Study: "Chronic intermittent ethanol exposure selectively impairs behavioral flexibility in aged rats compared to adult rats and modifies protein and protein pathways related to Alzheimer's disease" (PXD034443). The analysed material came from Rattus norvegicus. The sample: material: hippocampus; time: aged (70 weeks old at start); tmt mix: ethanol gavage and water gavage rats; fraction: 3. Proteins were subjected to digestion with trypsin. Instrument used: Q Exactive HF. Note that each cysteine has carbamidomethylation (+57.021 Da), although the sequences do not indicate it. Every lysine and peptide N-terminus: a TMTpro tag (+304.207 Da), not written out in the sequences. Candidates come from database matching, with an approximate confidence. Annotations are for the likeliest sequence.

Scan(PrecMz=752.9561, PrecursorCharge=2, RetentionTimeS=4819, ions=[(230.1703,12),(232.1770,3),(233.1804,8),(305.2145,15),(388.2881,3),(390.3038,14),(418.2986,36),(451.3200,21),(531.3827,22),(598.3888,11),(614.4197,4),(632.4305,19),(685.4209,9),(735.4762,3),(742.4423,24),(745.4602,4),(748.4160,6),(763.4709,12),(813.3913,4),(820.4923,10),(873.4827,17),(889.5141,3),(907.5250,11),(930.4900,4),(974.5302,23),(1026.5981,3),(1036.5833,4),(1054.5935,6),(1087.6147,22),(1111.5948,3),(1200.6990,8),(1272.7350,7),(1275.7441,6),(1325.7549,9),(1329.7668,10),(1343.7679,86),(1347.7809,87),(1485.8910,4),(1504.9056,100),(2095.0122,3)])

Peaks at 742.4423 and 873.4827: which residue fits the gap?
The step is 131.0404; methionine (M) has residue mass 131.0405 and matches it.

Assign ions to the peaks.
whole tag (305.2145); a1 (390.3038); b1 (418.2986); y1 (451.3200); b2 (531.3827); y2 (598.3888); b3-H2O (614.4197); b3 (632.4305); y3 (685.4209); a4 (735.4762); y4 (742.4423); b4-H2O (745.4602); b4 (763.4709); b5 (820.4923); y5 (873.4827); b6-H2O (889.5141); b6 (907.5250); y6 (974.5302); a7 (1026.5981); b7-H2O (1036.5833); b7 (1054.5935); y7 (1087.6147); p (1504.9056)

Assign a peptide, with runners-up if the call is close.
LLTMGSFK (high, 99%)

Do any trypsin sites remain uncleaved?
No missed cleavages.

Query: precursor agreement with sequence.
Compared with the calculated m/z (752.9563), the error amounts to -0.2 ppm.